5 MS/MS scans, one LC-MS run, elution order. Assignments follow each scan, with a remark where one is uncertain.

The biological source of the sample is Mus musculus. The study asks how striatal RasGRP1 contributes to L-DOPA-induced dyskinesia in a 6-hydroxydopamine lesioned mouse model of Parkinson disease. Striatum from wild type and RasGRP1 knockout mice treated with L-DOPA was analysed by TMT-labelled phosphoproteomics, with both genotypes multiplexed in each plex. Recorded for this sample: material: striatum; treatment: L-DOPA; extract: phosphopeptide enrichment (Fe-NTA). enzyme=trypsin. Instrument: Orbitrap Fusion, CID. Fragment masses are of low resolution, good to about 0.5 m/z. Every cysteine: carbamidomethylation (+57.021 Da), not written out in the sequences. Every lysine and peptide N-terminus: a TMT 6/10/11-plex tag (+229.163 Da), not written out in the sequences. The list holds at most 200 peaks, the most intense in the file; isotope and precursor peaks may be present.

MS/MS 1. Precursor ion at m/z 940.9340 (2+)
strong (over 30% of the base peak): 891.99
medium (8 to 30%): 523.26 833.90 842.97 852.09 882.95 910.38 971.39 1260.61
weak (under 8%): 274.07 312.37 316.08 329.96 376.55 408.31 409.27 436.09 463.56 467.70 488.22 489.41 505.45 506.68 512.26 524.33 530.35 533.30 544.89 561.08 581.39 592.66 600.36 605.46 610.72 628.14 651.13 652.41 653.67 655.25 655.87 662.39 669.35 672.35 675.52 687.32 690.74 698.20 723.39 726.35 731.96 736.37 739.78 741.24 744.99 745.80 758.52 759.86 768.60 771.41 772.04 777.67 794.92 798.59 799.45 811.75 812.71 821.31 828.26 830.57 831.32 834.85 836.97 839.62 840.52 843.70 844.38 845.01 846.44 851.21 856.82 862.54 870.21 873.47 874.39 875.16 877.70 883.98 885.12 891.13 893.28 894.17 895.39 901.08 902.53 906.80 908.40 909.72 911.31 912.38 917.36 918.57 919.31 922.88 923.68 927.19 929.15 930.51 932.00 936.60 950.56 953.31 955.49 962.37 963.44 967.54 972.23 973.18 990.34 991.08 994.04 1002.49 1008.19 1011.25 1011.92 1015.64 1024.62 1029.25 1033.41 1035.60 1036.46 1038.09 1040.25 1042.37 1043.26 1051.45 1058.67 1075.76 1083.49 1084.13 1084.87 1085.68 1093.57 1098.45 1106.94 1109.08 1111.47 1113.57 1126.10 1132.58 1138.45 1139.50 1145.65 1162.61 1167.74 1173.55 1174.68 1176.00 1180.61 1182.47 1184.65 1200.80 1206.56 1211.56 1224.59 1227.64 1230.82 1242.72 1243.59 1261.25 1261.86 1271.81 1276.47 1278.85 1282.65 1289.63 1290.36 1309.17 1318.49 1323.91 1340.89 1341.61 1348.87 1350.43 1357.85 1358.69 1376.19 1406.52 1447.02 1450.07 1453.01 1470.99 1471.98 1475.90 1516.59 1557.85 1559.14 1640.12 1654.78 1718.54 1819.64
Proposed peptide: RGSS[Phospho]AAAPPSS[Phospho]PPPGR
Estimated confidence: 70%
Other candidates: RGS[Phospho]SAAAPPSS[Phospho]PPPGR (15%)
Localization is not certain.
Annotation, taking the likeliest candidate:
523.26,y5+
971.39,y9+
910.38,b7+
505.45,y5-H2O+
873.47,y9-H3PO4+
812.71,b7-H3PO4+
893.28,b7-NH3+
990.34,b8-NH3+
1260.61,b11-H3PO4+
891.99,parent-H3PO4++
932.00,parent-H2O++
524.33,y5+ 13C
874.39,y9-H3PO4+ 13C
894.17,b7-NH3+ 13C
911.31,b7+ 13C
972.23,y9+ 13C

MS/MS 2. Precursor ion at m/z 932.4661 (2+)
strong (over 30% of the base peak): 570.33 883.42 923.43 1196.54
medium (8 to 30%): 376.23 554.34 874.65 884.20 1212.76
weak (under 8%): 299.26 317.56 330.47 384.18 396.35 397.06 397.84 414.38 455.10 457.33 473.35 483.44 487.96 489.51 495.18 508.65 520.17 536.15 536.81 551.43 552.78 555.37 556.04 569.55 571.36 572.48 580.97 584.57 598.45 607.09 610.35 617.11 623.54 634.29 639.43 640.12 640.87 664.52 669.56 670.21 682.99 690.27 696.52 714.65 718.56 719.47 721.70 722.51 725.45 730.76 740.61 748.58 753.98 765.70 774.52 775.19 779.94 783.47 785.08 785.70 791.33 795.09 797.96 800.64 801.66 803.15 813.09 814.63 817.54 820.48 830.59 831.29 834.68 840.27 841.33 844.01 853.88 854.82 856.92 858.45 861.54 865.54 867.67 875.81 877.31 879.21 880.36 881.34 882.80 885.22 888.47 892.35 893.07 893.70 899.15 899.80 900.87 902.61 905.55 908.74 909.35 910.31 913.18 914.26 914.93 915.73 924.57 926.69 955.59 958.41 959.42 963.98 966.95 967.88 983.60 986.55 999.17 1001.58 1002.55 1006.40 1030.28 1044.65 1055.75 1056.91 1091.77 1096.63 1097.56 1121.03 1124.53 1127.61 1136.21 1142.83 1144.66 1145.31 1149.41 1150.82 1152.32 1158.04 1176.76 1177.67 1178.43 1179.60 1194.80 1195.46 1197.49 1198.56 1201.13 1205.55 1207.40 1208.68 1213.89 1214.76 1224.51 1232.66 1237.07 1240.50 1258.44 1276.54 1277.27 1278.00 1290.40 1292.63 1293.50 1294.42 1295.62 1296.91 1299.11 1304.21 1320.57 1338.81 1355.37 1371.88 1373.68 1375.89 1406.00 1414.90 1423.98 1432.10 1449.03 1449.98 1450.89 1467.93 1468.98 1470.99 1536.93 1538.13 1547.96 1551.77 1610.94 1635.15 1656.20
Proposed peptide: S[Phospho]PGTPAGEGSGSPPK
Estimated confidence: 60%
Other candidates: SPGTPAGEGSGS[Phospho]PPK (35%)
Localization is not certain.
Annotation, taking the likeliest candidate:
376.23,y1+
473.35,y2+
570.33,y3+
858.45,y7+
1212.76,y11+
1294.42,b12+
554.34,b4-H3PO4+
634.29,b4-H2O+
1196.54,b12-H3PO4+
1276.54,b12-H2O+
883.42,parent-H3PO4++
923.43,parent-H2O++
555.37,b4-H3PO4+ 13C
571.36,y3+ 13C
1197.49,b12-H3PO4+ 13C
1213.89,y11+ 13C

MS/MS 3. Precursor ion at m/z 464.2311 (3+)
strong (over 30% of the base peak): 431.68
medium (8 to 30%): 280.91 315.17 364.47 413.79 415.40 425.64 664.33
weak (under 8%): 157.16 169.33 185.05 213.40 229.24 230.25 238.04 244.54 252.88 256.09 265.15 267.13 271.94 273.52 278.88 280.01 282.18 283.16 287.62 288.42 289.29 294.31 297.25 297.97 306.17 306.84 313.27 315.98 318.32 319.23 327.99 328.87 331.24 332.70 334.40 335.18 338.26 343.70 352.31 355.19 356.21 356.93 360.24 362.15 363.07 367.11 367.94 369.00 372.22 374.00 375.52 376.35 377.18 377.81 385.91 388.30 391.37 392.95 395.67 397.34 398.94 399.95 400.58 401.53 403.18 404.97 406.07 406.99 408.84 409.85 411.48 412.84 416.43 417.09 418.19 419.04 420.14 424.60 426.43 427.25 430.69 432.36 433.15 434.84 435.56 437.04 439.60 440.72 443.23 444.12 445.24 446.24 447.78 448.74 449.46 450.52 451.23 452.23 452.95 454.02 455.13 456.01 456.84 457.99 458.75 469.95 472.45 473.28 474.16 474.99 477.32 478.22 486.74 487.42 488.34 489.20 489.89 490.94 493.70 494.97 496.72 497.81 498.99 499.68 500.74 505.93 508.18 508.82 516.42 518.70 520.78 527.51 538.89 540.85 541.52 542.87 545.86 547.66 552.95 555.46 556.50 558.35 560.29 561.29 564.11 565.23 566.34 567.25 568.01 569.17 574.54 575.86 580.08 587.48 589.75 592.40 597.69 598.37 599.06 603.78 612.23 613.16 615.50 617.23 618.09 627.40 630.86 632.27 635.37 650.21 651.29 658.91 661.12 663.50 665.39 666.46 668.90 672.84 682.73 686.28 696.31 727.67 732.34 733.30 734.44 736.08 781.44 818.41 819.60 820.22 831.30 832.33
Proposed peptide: S[Phospho]PAVS[Phospho]PSK
Estimated confidence: 99%
PTMs: phosphorylation on S1 and phosphorylation on S5
Precursor error: +0.2 ppm
Annotation:
280.91,y3++
364.47,y4++
413.79,y5++
565.23,b3+
664.33,b4+
315.17,y4-H3PO4++
733.30,b5-H3PO4+
367.11,b5-H3PO4++
431.68,parent-H3PO4+++
665.39,b4+ 13C
734.44,b5-H3PO4+ 13C

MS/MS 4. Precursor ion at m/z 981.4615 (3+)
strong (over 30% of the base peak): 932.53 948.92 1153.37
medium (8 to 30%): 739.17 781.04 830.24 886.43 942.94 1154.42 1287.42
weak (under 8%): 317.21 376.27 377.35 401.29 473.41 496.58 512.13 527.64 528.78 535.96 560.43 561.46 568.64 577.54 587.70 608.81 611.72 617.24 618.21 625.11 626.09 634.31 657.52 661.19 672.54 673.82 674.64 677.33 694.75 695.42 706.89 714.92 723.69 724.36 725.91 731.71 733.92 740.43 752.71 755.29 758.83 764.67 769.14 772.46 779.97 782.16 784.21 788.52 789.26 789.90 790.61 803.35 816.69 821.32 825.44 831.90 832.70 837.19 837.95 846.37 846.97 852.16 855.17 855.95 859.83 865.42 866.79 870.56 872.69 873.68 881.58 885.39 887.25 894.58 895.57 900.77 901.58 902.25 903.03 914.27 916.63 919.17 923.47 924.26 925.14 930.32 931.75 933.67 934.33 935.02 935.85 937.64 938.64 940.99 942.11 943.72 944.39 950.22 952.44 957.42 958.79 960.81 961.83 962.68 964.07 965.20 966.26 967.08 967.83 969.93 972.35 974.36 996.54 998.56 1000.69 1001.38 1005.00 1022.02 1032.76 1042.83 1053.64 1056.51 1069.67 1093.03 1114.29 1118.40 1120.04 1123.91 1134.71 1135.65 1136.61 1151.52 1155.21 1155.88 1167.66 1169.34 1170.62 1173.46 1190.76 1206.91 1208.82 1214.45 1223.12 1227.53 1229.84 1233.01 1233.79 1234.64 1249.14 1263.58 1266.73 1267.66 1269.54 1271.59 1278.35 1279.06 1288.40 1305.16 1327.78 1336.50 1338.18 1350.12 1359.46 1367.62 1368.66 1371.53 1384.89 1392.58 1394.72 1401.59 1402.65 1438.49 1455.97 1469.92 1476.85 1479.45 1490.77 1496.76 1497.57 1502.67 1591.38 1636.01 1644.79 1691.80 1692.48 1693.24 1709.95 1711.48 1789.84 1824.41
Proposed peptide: KYS[Phospho]NSDNVETIPNSGHMEEPR
Estimated confidence: 60%
Other candidates: KYSNS[Phospho]DNVETIPNSGHMEEPR (40%)
Localization is not certain.
Annotation, taking the likeliest candidate:
661.19,y5+
1153.37,y10+
577.54,y10++
1266.73,y11+
1496.76,y13+
1709.95,y15+
788.52,b9++
739.17,b9-H3PO4++
886.43,b11-H2O++
1287.42,b19-H3PO4++
830.24,b10-H2O++ or b10-NH3++
948.92,parent-H3PO4+++
1154.42,y10+ 13C
1267.66,y11+ 13C
1497.57,y13+ 13C

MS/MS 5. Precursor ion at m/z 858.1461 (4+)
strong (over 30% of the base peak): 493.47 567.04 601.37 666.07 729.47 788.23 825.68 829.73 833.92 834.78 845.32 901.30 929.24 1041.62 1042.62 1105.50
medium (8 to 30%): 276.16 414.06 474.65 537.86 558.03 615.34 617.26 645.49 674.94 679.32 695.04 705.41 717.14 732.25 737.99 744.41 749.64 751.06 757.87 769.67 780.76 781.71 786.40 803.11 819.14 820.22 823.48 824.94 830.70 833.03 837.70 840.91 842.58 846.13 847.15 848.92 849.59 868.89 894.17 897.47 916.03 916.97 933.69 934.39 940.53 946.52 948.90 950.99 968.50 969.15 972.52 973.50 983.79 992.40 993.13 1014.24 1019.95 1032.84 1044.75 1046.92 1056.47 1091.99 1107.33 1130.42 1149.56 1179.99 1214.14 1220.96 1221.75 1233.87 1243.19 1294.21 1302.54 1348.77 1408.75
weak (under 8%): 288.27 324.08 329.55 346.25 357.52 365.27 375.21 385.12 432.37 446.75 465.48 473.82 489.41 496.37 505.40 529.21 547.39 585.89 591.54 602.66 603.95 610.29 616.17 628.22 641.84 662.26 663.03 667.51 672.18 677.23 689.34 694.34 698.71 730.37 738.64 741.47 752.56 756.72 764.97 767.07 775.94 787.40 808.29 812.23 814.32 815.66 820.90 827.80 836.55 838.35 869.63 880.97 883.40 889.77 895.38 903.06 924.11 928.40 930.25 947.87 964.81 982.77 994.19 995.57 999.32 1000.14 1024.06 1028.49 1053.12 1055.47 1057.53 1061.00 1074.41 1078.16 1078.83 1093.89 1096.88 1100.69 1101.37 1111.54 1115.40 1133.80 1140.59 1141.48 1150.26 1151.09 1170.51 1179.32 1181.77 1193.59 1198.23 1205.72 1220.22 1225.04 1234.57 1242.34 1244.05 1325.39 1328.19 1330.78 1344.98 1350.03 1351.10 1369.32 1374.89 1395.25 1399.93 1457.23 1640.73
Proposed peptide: VDNSSLTGESEPQTRS[Phospho]PDFTNENPLETR
Estimated confidence: 85%
Other candidates: VDNSSLTGESEPQTRSPDFT[Phospho]NENPLETR (10%)
Localization is not certain.
PTMs: phosphorylation on S16
Precursor error: -0.6 ppm
Annotation, taking the likeliest candidate:
276.16,y2+
615.34,y5+
729.47,y6+
972.52,y8+
993.13,y16++
1041.62,y17++
737.99,y18+++
1149.56,y19++
1214.14,y20++
645.49,b4+
732.25,b5+
845.32,b6+
946.52,b7+
567.04,b9++
1348.77,b11+
916.03,b15++
1105.50,b18++
829.73,y14-H3PO4++ or y22-H3PO4+++
929.24,y15++ or y24+++
1056.47,b18-H3PO4++ or y9-NH3+
833.92,parent-H3PO4++++
616.17,y5+ 13C
730.37,y6+ 13C
846.13,b6+ 13C
973.50,y8+ 13C